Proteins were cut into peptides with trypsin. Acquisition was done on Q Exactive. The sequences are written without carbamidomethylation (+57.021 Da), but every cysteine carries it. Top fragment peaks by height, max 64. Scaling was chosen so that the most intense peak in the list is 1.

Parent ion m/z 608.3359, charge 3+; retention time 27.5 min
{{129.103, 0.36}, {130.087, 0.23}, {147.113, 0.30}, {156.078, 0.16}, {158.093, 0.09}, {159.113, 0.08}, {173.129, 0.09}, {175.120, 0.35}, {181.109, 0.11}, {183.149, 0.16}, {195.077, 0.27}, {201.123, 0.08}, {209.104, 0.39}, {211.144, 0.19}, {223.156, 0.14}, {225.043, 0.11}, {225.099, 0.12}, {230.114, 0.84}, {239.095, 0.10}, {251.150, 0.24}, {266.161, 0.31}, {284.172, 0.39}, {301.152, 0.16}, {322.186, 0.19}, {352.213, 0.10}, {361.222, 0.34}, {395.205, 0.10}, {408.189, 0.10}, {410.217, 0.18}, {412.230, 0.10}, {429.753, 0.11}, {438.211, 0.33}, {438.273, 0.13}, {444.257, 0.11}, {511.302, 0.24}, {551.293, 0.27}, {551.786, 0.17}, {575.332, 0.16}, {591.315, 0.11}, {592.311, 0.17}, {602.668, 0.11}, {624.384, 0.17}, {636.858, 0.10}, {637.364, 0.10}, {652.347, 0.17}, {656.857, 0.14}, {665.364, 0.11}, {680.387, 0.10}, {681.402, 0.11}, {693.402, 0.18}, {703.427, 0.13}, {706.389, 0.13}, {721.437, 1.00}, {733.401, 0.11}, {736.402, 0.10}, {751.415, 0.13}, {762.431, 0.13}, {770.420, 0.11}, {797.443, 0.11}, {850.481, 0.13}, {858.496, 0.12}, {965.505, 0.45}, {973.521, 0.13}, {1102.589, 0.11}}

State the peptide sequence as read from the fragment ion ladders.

The precursor appears at m/z 608.3359 with charge 3+; its neutral mass is 1821.986 Da.

y ions: C-terminus first, starting mass water plus a proton (19.018):
y1 147.113: +128.095 = K
y2 284.172: +137.059 = H
y3 412.230: +128.058 = Q
y4 511.302: +99.072 = V
y5 624.384: +113.082 = L/I
y6 721.437: +97.053 = P
y7 858.496: +137.059 = H
y8 973.521: +115.025 = D
Remainder from the last y ion to MH+: 849.47 = a stretch that the mass alone does not identify

The b series is read from the N-terminus and starts from a proton (1.007):
b2 230.114: +229.107 = possibly Q + T
b3 301.152: +71.038 = A
b4 438.211: +137.059 = H
b5 551.293: +113.082 = L/I
b6 652.347: +101.054 = T
b7 751.415: +99.068 = V
b8 850.481: +99.066 = V
b9 965.505: +115.024 = D

From these steps alone: [229.107]AHLTVVDHPLVQHK. Each L may be isoleucine.

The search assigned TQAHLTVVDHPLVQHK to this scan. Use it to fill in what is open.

229.107 Da is TQ, whose residues add up to 229.106.
Total: 1821.985 Da calculated, 1821.986 Da from the precursor.

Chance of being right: 0.99
Fragment matches: y6 (721.437), b2 (230.114), b9 (965.505), y2 (284.172), internal AH (209.104), y1-H2O (129.103), y6^2+ (361.222), b4 (438.211), y2-H2O (266.161), y1 (147.113), b5 (551.293), internal HL (251.150), y4 (511.302), y1-NH3 (130.087), internal PL (211.144), internal AHL (322.186), a4 (410.217), y12^2+ (693.402), b6 (652.347), y5 (624.384), b10^2+ (551.786), internal PL-CO (183.149), internal PLVQH (575.332), b3 (301.152), internal HL-CO (223.156), b12^2+ (656.857), internal PLVQ (438.273), b13^2+ (706.389), b8 (850.481), y8 (973.521), b7 (751.415), y7 (858.496), b11-H2O^2+ (591.315), parent-NH3^3+ (602.668), y14^2+ (797.443), y7^2+ (429.753), b14^2+ (770.420), b7-H2O (733.401), internal AH-CO (181.109), y11^2+ 13C (637.364), y3 (412.230), y11^2+ (636.858), y3-NH3 (395.205), internal TV-CO (173.129), internal TV (201.123)